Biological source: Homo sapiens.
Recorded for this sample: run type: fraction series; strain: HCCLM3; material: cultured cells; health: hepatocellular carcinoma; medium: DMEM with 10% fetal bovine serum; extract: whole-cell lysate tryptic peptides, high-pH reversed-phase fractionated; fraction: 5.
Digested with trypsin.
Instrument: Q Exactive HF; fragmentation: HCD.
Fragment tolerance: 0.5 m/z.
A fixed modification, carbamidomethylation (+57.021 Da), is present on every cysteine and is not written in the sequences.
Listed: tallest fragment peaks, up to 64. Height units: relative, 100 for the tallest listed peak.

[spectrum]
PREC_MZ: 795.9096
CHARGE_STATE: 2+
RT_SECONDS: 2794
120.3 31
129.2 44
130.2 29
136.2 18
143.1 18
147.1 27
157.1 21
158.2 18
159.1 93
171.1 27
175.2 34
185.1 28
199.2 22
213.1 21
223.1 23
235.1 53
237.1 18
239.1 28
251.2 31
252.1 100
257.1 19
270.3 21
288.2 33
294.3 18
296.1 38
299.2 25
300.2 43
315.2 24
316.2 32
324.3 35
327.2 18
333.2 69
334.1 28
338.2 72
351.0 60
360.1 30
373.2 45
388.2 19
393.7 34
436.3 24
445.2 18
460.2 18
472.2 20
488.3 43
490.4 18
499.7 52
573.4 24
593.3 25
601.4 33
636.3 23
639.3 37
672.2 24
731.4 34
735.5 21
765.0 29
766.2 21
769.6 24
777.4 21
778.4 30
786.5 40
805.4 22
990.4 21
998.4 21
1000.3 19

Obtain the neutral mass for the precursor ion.
Computed: 1589.805 Da. Method: (m/z − 1.00728) × 2.

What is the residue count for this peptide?
Peptide length = 13 residues.

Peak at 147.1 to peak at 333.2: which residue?
The residue mass of tryptophan (W) is 186.1, which matches the gap of 186.1.

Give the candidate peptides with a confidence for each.
- NHVHIANPDFIWK, 99%

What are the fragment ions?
[(252.1, "b(2)"), (159.1, "immonium W"), (333.2, "y(2)"), (235.1, "b(2)-17"), (129.2, "y(1)-18"), (488.3, "b(4)"), (786.5, "b(7)"), (601.4, "b(5)"), (120.3, "immonium F"), (147.1, "y(1)"), (593.3, "y(4)"), (315.2, "y(2)-18"), (573.4, "a(5)"), (805.4, "y(6)"), (998.4, "b(9)"), (990.4, "y(8)"), (460.2, "a(4) or y(7)^2")]